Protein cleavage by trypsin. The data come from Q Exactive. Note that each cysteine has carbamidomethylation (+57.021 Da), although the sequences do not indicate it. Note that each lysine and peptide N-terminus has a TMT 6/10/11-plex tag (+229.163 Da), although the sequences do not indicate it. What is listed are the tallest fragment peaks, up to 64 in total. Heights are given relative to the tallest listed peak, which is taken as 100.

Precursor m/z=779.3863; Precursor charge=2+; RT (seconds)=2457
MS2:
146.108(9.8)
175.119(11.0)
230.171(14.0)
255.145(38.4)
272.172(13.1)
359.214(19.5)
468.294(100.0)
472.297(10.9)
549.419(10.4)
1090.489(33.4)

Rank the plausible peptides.
1. ELWDSDDPVPR, probability 99%

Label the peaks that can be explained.
175.119 [y1], 272.172 [y2], 468.294 [y4], 359.214 [b1], 472.297 [b2], 1090.489 [b7], 255.145 [y2-NH3], 230.171 [cleaved tag]